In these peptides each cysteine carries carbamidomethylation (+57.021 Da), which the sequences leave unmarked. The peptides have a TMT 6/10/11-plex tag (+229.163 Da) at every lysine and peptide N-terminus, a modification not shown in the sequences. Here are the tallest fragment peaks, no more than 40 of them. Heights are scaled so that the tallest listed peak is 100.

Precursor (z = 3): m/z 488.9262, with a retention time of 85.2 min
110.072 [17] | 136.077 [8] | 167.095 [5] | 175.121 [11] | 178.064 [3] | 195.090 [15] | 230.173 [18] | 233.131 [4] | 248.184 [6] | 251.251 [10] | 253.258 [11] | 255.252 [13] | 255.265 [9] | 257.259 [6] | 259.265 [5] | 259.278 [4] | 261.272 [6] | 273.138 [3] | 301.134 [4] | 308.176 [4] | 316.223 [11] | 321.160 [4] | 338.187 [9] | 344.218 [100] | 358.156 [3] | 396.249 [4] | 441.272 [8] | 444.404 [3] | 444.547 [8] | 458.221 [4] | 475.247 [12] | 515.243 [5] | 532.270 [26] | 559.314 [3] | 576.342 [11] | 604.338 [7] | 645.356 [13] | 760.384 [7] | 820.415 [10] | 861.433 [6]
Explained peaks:
mz,ion
175.121,y1
338.187,y2
475.247,y3
532.270,y4
645.356,y5
760.384,y6
861.433,y7
344.218,b1
441.272,b2
604.338,b3
820.415,b5
321.160,y2-NH3
458.221,y3-NH3
515.243,y4-NH3
316.223,a1
576.342,a3
167.095,int(GH-CO)
195.090,int(GH)
273.138,int(HY-CO)
301.134,int(HY)
308.176,int(IGH)
358.156,int(GHY)
110.072,imm H
136.077,imm Y
230.173,cleaved tag
Candidate: NPYTDIGHYR - 0.90
Mods: only the fixed ones
Precursor error: +14.1 ppm
Bonds covered: 9 of 9
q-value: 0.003
Specificity: one end was not made by the enzyme
Residues whose order the peaks leave open: none

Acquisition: The sample analysed here came from Mytilus galloprovincialis. Sample details: material: oocytes; multiplexed conditions: seawater control, DMSO 1.5 M, ethylene glycol 1.5 M, each cryoprotectant with flash freezing or monitored slow freezing; fraction: 8. Proteins were proteolysed with trypsin. The data come from LTQ Orbitrap Elite.